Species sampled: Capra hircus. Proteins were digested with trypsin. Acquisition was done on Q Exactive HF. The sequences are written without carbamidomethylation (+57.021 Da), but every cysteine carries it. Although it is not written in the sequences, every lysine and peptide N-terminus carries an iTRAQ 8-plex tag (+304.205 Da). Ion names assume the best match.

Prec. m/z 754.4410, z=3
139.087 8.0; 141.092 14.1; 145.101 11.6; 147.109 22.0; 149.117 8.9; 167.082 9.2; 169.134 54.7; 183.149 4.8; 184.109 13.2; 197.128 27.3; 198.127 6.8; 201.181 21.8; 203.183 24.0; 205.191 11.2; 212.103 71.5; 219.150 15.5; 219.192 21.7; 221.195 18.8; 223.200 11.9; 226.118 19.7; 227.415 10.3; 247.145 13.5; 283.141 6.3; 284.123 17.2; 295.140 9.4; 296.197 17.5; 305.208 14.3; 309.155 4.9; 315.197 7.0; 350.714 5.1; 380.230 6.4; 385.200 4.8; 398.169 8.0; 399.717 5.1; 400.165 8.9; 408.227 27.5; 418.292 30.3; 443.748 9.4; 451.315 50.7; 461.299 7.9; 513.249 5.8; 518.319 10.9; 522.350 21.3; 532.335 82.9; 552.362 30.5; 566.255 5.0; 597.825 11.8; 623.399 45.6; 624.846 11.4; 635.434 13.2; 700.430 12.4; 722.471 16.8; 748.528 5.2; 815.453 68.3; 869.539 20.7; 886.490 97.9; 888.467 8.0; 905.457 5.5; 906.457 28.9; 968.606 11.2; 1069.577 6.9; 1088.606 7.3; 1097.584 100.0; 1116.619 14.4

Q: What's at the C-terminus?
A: It is lysine (K).

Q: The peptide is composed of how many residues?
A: 16 residues long.

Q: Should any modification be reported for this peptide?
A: The answer is no.

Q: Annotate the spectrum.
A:
y1: 451.315
y2: 552.362
y3: 623.399
y4: 722.471
y5: 869.539
y6: 968.606
b1: 418.292
b2: 532.335
b4: 700.430
b5: 815.453
b6: 886.490
b8: 1097.584
int(PV-CO): 169.134
int(NP-CO): 184.109
int(PV): 197.128
int(NP): 212.103
int(VF-CO): 219.150
int(VF): 247.145
int(NPA): 283.141
int(PAD): 284.123
int(PVV): 296.197
int(PNP): 309.155
int(PADAPN): 566.255

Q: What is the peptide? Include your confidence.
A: LNPADAPNPVVFVATK - almost certain

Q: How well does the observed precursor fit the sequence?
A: Calc. m/z 754.4420, error -1.3 ppm.

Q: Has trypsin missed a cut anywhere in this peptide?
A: None were missed.

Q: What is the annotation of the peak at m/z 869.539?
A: Peak at m/z 869.539, assigned y5: the last 5 residues (FVATK), charge 1+.

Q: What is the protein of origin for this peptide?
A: Metastasis-associated protein MTA2 (A0A8C2PGK6), residues 560 to 575; it is shared, with other genes numbering 1.